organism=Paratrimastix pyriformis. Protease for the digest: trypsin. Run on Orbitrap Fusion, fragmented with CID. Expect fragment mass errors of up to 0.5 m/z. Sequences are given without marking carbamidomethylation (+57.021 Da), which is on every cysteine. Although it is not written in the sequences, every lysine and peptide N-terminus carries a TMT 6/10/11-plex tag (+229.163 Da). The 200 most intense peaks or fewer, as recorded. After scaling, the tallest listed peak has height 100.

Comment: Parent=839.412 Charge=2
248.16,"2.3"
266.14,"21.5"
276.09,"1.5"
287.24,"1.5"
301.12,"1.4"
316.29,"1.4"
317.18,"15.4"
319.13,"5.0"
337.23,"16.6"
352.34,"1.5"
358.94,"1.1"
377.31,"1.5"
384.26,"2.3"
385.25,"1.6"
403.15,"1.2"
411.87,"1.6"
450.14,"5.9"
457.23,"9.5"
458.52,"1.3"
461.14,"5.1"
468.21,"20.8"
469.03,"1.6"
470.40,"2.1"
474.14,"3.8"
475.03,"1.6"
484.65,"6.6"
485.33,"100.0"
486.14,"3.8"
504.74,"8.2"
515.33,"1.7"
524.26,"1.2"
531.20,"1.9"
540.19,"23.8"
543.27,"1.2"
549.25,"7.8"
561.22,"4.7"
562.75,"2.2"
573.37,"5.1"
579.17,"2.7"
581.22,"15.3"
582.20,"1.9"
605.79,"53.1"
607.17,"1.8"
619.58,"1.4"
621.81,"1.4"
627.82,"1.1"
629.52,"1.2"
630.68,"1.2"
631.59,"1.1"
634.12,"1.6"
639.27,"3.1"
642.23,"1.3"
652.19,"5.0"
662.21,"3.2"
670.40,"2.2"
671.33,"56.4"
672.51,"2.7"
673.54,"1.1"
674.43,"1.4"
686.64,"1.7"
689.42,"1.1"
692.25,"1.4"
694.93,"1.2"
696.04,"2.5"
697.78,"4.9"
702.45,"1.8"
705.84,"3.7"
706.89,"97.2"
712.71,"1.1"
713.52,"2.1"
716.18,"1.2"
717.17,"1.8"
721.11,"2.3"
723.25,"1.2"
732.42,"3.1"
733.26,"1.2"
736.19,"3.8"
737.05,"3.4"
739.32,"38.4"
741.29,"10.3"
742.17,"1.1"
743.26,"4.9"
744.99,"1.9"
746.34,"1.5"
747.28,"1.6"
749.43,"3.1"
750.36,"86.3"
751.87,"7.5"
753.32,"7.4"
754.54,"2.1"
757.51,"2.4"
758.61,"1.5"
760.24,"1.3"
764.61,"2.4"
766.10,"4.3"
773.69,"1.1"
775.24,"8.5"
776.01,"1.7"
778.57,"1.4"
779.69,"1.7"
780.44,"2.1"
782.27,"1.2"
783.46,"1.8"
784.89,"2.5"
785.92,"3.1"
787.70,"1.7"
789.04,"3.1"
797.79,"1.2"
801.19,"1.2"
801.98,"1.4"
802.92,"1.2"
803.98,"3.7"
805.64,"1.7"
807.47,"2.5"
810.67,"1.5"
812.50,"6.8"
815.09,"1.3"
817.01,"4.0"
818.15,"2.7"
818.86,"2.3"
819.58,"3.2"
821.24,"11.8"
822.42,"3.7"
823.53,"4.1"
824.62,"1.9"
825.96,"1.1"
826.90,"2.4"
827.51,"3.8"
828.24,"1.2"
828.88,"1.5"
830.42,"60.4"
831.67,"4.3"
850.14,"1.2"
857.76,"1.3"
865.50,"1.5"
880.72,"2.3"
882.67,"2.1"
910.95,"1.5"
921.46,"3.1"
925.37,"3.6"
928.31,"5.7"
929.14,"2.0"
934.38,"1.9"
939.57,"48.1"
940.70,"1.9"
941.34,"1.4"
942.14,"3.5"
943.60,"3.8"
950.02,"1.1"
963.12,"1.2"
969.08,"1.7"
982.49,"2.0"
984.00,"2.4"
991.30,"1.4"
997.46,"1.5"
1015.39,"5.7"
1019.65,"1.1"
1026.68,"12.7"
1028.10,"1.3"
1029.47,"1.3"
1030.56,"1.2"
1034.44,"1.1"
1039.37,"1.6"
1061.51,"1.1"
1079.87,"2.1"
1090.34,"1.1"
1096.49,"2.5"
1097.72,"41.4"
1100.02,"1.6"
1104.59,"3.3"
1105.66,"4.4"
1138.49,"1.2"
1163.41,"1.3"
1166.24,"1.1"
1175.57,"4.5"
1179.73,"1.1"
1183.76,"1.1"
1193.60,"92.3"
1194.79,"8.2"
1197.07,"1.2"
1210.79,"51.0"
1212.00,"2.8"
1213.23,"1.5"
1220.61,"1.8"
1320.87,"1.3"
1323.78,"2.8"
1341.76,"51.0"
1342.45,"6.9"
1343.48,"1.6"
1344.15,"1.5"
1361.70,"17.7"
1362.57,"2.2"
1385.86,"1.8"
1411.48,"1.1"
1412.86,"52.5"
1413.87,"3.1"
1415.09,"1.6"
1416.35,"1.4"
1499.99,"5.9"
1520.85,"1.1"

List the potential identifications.
SPAPGGGSVSALMASC - 0.99

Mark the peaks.
b3 = 485.33 | y13 = 1193.60 | parent-18^2+ = 830.42 | b14 = 1412.86 | b13 = 1341.76 | b12 = 1210.79 | b9 = 939.57 | b11 = 1097.72 | y7 = 739.32 | y2 = 266.14 | y4 = 468.21 | y15 = 1361.70 | y3 = 337.23 | b1 = 317.18 | y5 = 581.22 | b10 = 1026.68 | a3 = 457.23 | y13 13C = 1194.79 | a8 = 812.50 | y4-18 = 450.14 | y3-18 = 319.13 | y13-18 = 1175.57 | b3 13C = 486.14 | b9-18 = 921.46 | b14 13C = 1413.87 | b13-18 = 1323.78 | y12 = 1096.49 | y2-18 = 248.16 | y15 13C = 1362.57 | y5 13C = 582.20 | b9 13C = 940.70 | y4 13C = 469.03

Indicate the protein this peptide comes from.
Formimidoyltransferase-cyclodeaminase (PAPYR_10839, A0ABQ8U6W1), residues 348 to 363.

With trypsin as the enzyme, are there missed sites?
Zero.

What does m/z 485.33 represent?
m/z: 485.33 | Ion: b3 | Description: the first 3 residues (SPA), charge 1+

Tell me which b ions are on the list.
b1, b3, b9, b10, b11, b12, b13 and b14.